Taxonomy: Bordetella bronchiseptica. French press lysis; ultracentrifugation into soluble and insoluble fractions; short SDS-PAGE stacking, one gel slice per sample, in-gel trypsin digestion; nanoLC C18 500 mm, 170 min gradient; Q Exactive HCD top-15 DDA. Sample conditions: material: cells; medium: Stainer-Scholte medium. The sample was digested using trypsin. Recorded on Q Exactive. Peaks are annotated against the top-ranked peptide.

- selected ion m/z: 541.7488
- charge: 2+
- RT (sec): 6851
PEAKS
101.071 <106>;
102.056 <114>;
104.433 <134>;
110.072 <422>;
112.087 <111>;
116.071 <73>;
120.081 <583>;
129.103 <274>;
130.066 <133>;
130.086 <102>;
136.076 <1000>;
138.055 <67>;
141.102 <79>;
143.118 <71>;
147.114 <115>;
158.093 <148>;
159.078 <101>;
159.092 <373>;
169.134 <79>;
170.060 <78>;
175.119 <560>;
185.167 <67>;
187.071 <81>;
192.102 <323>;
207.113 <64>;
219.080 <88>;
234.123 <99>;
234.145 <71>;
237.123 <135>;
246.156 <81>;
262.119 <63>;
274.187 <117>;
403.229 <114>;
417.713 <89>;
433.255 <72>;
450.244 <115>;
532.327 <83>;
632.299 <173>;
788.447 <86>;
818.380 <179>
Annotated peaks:
175.12: y1
403.23: y3
632.30: y5
818.38: y6
158.09: y1-NH3
237.12: a2
112.09: imm(R-NH3)
136.08: imm(Y)
159.09: imm(W)
Call: YTWNDIDR (confidence 99%)
Modified residues: none
Molecular formula: C48H67N13O16
Calculated mass: 1081.4829 Da
Explained intensity: 41%
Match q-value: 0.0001
Source protein: Malonyl-CoA synthase (L490_3206, A0ABR4R9R2)
Residues: 30-37
Species: Bordetella bronchiseptica
Neutral mass: 1081.483 Da